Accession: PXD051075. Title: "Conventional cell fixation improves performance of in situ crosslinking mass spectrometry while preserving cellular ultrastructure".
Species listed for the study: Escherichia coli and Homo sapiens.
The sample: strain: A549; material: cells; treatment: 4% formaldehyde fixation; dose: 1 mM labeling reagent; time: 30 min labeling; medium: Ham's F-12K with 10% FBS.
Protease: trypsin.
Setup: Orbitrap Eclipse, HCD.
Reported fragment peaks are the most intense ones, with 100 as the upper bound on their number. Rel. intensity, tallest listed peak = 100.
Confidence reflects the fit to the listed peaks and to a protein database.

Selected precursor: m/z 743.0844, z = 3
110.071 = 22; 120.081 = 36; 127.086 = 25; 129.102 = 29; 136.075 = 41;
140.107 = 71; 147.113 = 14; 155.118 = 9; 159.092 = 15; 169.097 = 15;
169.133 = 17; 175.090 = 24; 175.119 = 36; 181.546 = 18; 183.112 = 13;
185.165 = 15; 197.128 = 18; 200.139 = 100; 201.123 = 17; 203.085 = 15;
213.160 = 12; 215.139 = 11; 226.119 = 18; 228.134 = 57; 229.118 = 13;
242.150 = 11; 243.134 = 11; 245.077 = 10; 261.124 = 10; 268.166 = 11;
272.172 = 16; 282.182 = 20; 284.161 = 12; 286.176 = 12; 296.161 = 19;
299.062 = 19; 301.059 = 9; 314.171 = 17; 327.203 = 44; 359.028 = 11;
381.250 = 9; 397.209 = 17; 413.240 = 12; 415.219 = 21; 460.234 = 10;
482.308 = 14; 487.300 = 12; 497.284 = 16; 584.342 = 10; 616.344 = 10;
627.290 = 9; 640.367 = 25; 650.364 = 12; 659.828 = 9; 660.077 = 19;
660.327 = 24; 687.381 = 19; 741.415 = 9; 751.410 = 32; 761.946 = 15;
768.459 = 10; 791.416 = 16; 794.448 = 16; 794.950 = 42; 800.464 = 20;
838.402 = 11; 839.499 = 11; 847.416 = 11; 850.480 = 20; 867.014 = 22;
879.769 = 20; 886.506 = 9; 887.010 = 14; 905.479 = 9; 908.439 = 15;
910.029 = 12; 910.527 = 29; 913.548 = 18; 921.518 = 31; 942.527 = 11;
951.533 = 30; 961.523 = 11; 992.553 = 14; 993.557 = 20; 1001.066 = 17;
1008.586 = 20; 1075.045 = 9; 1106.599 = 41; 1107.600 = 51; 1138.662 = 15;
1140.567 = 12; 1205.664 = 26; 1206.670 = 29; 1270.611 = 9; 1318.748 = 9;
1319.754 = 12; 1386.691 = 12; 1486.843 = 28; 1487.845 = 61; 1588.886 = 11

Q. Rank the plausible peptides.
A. NLVEK(prop)TPALVNAAVTYSKPR (0.90)

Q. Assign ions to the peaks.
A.
a2 200.139
b2 228.134
y10 13C 1107.600
b3 327.203
y10 1106.599
immonium Y 136.075
y1 175.119
y6 751.410
y8 921.518
y11 13C 1206.670
y14 1486.843
y11 1205.664
b5 640.367
internal EK(prop)T 415.219
internal PAL 282.182
y7 850.480
internal EK(prop)T-H2O 397.209
y2 272.172
y15 2+ 794.448
y9 992.553
y16 2+ 13C 887.010
internal VEK(prop) 413.240
y4 487.300
y5 650.364
y12 13C 1319.754
internal AAV 242.150
internal PALV 381.250
y12 1318.748
y16 2+ 886.506
b6 741.415

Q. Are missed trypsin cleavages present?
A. Count: 0.

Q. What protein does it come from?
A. ATP synthase F(0) complex subunit g, mitochondrial (ATP5MG, O75964, Homo sapiens), residues 7 to 26.

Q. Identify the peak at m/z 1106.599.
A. The signal at m/z 1106.599 corresponds to y10, namely the last 10 residues (NAAVTYSKPR), charge 1+.

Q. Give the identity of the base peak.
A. Ion a2 is the peak at m/z 200.139: the first 2 residues (NL), charge 1+, minus CO.